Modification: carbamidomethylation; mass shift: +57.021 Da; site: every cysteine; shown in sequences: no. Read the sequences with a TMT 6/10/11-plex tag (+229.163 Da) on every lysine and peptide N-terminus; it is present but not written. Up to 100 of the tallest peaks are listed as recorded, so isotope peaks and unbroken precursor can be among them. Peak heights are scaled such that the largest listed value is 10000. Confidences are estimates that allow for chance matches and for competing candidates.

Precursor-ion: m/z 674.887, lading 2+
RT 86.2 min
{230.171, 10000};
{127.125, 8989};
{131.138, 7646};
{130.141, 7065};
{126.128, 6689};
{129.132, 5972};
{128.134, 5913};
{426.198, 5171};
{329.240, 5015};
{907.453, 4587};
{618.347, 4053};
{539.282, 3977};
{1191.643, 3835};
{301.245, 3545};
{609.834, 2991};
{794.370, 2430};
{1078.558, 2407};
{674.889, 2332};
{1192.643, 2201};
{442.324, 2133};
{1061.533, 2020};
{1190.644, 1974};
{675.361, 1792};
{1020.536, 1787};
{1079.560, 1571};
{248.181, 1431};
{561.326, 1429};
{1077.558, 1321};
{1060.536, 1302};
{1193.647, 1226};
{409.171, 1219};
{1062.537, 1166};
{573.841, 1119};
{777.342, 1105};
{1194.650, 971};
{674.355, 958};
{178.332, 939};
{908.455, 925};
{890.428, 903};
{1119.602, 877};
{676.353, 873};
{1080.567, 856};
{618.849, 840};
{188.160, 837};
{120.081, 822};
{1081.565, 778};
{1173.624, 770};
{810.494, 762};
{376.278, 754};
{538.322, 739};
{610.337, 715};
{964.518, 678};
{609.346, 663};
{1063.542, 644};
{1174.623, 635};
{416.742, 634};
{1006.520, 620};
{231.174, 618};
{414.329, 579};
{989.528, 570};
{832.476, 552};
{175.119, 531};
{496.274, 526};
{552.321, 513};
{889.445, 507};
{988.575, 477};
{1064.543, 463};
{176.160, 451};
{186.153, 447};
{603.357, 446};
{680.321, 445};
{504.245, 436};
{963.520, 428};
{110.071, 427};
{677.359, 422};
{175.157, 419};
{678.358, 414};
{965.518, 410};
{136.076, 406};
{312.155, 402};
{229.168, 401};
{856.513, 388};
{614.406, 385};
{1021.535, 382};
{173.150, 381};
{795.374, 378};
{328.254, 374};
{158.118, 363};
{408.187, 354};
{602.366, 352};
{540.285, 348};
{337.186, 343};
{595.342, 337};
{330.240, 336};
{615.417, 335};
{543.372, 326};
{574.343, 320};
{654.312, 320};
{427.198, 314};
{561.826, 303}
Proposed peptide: unidentified
Observed mass: 1347.759 Da

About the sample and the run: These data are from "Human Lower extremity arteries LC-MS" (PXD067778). Species of origin: Homo sapiens. The sample: material: lower extremity artery. The proteins underwent trypsin digestion. How were the spectra acquired? On TripleTOF 5600, using HCD.